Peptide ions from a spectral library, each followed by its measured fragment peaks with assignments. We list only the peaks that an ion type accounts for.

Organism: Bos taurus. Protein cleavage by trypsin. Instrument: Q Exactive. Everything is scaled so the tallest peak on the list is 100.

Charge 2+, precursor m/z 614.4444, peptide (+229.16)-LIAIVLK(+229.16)
157.134; 3% internal IA-CO
185.128; 7% internal IA
230.170; 100% tag ion
284.197; 3% internal AIV
298.212; 7% internal IAI
315.259; 29% a1
343.254; 63% b1
376.276; 46% y1
397.283; 3% internal IAIV
428.343; 7% a2
456.338; 33% b2
489.359; 43% y2
499.383; 3% a3
527.376; 43% b3
588.428; 39% y3
612.464; 3% a4
640.459; 31% b4
701.513; 21% y4
711.533; 2% a5
739.527; 22% b5
772.549; 33% y5
852.613; 8% b6
885.634; 22% y6
Chance of being right: 99%

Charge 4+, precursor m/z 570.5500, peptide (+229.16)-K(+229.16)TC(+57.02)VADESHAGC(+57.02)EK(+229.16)
102.055; 4% imm(E)
110.071; 100% imm(H)
133.043; 5% imm(C(cam))
197.103; 3% internal SH-CO
209.103; 3% internal HA
225.098; 5% internal SH
230.170; 27% tag ion
376.276; 18% y1
424.757; 4% b3^2+
465.737; 4% y6^2+
474.293; 5% b4^2+
496.263; 8% b9^3+
505.317; 6% y2
509.810; 6% b5^2+
519.941; 4% b10^3+
538.950; 4% b11^3+
566.042; 3% p-H2O^4+
567.323; 24% b6^2+
631.844; 22% b7^2+
665.349; 6% y3
666.351; 13% b8-H2O^2+
675.360; 27% b8^2+
722.371; 26% y4
743.889; 3% b9^2+
776.386; 3% y5-NH3
793.408; 17% y5
Chance of being right: 99%

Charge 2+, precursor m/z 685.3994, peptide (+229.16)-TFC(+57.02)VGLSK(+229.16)
120.081; 12% imm(F)
133.043; 6% imm(C(cam))
230.170; 100% tag ion
303.223; 10% a1
331.218; 24% b1
376.276; 28% y1
450.289; 5% a2
463.308; 16% y2
478.287; 9% b2
576.389; 5% y3
610.322; 7% a3
633.413; 23% y4
638.316; 17% b3
676.397; 6% p-H2O^2+
709.391; 14% a4
732.483; 9% y5
737.384; 10% b4
794.408; 9% b5
879.499; 3% a6
892.509; 9% y6
907.490; 7% b6
994.522; 4% b7
1039.582; 9% y7
Chance of being right: 99%

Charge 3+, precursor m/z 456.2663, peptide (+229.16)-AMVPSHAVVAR
104.053; 3% imm(M)
110.071; 100% imm(H)
112.087; 2% imm(R-NH3)
143.118; 3% internal AV-CO
158.092; 4% y1-NH3
171.113; 5% internal AV
175.119; 14% y1
181.108; 3% internal HA-CO
209.103; 5% internal HA
229.130; 6% y2-NH3
230.170; 21% tag ion
246.156; 2% y2
270.182; 2% internal AVV
273.213; 3% a1
301.208; 11% b1
326.698; 7% y6^2+
328.198; 2% y3-NH3
345.226; 5% y3
404.254; 5% a2
417.730; 2% b6-H2O^2+
418.741; 2% y8^2+
426.735; 3% b6^2+
432.248; 27% b2
444.293; 19% y4
462.254; 2% b7^2+
503.320; 6% a3
515.330; 26% y5
531.316; 29% b3
652.389; 6% y6
687.409; 2% a5
697.394; 5% b5-H2O
715.402; 14% b5
721.414; 2% y7-H2O
739.425; 5% y7
836.472; 4% y8
Chance of being right: 99%

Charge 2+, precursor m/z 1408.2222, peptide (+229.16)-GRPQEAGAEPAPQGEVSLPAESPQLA
101.071; 18% imm(Q)
141.102; 8% internal PA-CO
169.097; 16% internal PA
198.124; 14% internal PQ-CO
226.118; 100% internal PQ
230.170; 7% tag ion
298.139; 11% internal AEP
313.151; 10% internal SPQ
339.202; 29% internal PQL
385.171; 18% internal PAES
411.225; 12% y4-NH3
412.182; 8% internal PQGE
426.235; 7% internal SPQL
428.250; 55% y4
443.292; 15% b2
511.249; 5% internal PQGEV
515.281; 12% y5
580.273; 6% internal PAPQGE
610.279; 11% internal PAESPQ
794.400; 5% y8-H2O
797.439; 9% b5
812.416; 42% y8
852.933; 15% b15^2+
868.480; 6% b6
902.464; 10% b16^2+
925.496; 8% b7
936.974; 17% b17-H2O^2+
945.977; 18% b17^2+
968.543; 6% a8
979.508; 5% b8-NH3
993.517; 9% b18-H2O^2+
996.542; 10% b8
1002.526; 11% b18^2+
1086.558; 6% b20^2+
1097.588; 14% a9
1108.551; 8% b9-NH3
1125.585; 41% b9
1151.093; 12% b21^2+
1194.593; 5% b22^2+
1265.680; 22% a11
1276.637; 5% b11-NH3
1293.670; 32% b11
1307.145; 7% b24^2+
1399.707; 5% p-NH3^2+
1518.764; 5% b13
1704.845; 10% b15
1890.933; 5% b17
1976.048; 24% a18
2004.041; 17% b18
Chance of being right: 99%

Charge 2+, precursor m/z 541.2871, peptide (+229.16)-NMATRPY
112.087; 13% imm(R-NH3)
136.076; 8% imm(Y)
230.170; 100% tag ion
279.134; 46% y2
316.218; 5% a1
402.223; 31% b5^2+
418.210; 7% y3-NH3
475.254; 13% b2
532.773; 5% p-NH3^2+
546.290; 17% b3
647.339; 9% b4
738.359; 7% y6
786.412; 16% b5-NH3
Chance of being right: 95%